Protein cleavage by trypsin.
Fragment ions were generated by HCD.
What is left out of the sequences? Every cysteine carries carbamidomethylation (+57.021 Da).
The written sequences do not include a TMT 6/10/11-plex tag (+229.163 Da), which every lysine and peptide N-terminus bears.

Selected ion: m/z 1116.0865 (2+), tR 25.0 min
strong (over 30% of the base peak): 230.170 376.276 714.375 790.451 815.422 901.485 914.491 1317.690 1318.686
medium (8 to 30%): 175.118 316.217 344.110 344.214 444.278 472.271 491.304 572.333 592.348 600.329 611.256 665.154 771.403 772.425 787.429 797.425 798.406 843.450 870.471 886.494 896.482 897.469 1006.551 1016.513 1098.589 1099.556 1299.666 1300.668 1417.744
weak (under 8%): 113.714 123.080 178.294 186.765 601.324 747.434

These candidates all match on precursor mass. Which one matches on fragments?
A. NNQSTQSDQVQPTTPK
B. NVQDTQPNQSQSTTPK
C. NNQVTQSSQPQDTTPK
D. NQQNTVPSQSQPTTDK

Answer: D, NQQNTVPSQSQPTTDK. b and y ions with a match: 2 for A, 3 for B, 5 for C and 11 for D.

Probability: 0.99
Fragment assignments: y1 at 376.276, y2 at 491.304, y3 at 592.348, y5 at 790.451, y10 at 1317.690, b1 at 344.214, b2 at 472.271, b3 at 600.329, b4 at 714.375, b5 at 815.422, b6 at 914.491, y6-NH3 at 901.485, y10-H2O at 1299.666, y10-NH3 at 1300.668, b6-H2O at 896.482, b6-NH3 at 897.469, a1 at 316.217, a2 at 444.278, a3 at 572.333, a5 at 787.429, a6 at 886.494, tag ion at 230.170